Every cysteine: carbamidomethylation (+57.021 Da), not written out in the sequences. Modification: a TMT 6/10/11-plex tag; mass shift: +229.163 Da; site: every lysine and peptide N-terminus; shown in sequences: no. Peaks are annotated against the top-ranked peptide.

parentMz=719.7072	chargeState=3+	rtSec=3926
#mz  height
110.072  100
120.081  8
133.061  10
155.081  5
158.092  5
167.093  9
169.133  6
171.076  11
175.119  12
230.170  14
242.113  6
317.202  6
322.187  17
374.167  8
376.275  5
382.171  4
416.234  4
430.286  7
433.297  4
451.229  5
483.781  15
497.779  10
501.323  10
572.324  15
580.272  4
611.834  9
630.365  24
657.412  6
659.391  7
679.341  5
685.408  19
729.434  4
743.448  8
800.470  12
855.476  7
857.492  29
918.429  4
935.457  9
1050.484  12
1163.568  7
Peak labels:
m/z 175.12: y1 +R
m/z 322.19: y2 +F
m/z 451.23: y3 +E
m/z 580.27: y4 +E
m/z 679.34: y5 +V
m/z 935.46: y7 +QQ
m/z 1050.48: y8 +D
m/z 1163.57: y9 +L
m/z 317.20: b1 +S
m/z 430.29: b2 +L
m/z 501.32: b3 +A
m/z 630.37: b4 +E
m/z 743.45: b5 +L
m/z 800.47: b6 +G
m/z 857.49: b7 +G
m/z 497.78: b8^2 +H
m/z 611.83: b10^2 +LD
m/z 158.09: y1-17
m/z 918.43: y7-17
m/z 110.07: Imm-H
m/z 120.08: Imm-F
m/z 230.17: tag ion
Top candidate: SLAELGGHLDQQVEEFR - 0.99
Formula: C91[13C]4H150N25[15N]O31
Calculated mass: 2156.1065 Da
Error: -3.1 ppm
Share of listed intensity explained: 68%
Backbone bonds with an ion: 15 of 16
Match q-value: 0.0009
Protein match: Apolipoprotein A-IV (APOA4, P06727)
Protein positions: 288-304
Protein's organism: Homo sapiens
Residues whose order the peaks leave open: none

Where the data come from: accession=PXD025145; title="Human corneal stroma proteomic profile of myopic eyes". The biological source of the sample is Homo sapiens. Experimental condition: run type: fraction series; material: corneal stroma tissue (surgical lenticule); clinical group: myopia; tmt channels: low myopia (3 pools) and high myopia (3 pools); fraction: fraction 5. Enzymatic digestion was performed using trypsin. The peptide ions were fragmented by HCD; the mass spectrometer was Q Exactive.